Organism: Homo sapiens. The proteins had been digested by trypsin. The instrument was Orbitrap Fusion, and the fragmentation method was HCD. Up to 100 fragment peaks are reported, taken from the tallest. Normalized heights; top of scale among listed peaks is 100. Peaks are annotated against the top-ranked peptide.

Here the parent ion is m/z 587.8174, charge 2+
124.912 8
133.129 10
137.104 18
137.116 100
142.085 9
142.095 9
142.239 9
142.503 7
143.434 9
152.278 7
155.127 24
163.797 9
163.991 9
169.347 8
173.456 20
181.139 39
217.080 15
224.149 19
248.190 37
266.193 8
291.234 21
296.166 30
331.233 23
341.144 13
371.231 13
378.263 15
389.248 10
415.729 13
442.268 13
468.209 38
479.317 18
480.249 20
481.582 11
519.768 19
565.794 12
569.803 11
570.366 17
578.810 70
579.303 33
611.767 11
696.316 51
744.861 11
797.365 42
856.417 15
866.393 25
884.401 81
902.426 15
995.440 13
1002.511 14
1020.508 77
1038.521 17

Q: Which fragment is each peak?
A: y(1)-H2O (137.116); y(1) (155.127); int SK[Label:13C(6)15N(2)] (224.149); y(2) (291.234); y(5)-NH3²⁺ (296.166); y(3) (378.263); b(4) (468.209); y(4) (479.317); precursor-H2O²⁺ (578.810); precursor-NH3²⁺ (579.303); b(6) (696.316); b(7) (797.365); b(8)-H2O (866.393); b(8) (884.401); b(9)-H2O (1002.511); b(9) (1020.508)

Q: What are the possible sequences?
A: R[Label:13C(6)15N(4)]GEDVETSK[Label:13C(6)15N(2)]K[Label:13C(6)15N(2)], probability 99%

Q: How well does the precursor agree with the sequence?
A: Error in ppm: +0.2 (calculated m/z 587.8173).